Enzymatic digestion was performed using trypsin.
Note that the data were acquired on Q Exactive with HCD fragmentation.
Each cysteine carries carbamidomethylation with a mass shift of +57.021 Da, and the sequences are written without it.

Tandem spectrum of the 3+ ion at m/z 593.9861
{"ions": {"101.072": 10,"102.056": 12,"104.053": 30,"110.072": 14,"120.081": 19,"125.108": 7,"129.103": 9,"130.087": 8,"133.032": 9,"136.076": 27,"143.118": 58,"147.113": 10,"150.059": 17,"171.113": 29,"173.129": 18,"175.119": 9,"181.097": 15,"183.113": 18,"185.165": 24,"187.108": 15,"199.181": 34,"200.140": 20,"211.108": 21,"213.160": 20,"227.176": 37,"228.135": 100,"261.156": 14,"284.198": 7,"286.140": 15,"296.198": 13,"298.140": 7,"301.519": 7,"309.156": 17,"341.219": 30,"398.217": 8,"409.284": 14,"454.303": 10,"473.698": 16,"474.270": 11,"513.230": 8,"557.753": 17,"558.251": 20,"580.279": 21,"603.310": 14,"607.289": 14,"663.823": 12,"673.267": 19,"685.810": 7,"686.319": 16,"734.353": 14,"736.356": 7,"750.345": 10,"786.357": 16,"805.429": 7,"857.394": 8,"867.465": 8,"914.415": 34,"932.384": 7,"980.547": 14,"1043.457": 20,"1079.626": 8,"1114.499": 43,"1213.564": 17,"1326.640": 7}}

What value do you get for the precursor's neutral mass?
1778.936 Da, where the mass equals 3 times (m/z − 1.00728).

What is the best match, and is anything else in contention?
LNIIIVAEGAIDCHNK
Confidence: secure
Competing matches: none

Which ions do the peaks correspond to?
102.056 (Imm-E), 110.072 (Imm-H), 129.103 (y1-H2O), 130.087 (y1-NH3), 143.118 (internal VA-CO), 147.113 (y1), 171.113 (internal VA), 185.165 (internal IV-CO), 199.181 (internal II-CO), 200.140 (a2), 211.108 (b2-NH3), 213.160 (internal IV), 227.176 (internal II), 228.135 (b2), 261.156 (y2), 284.198 (internal IVA), 341.219 (b3), 398.217 (y3), 454.303 (b4), 513.230 (y9-H2O^2), 557.753 (y10^2), 558.251 (y4), 607.289 (y11^2), 663.823 (y12^2), 673.267 (y5), 786.357 (y6), 857.394 (y7), 914.415 (y8), 1043.457 (y9), 1114.499 (y10), 1213.564 (y11), 1326.640 (y12)

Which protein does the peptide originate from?
ATP-dependent 6-phosphofructokinase (PFKP, A0A8V0XHN0, Gallus gallus), residues 257 to 272; the same sequence is also encoded elsewhere (other genes: 1).

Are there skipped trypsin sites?
Zero missed sites.

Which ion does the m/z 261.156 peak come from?
m/z 261.156 = y2; the last 2 residues (NK), charge 1+.

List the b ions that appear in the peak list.
b2, b3 and b4.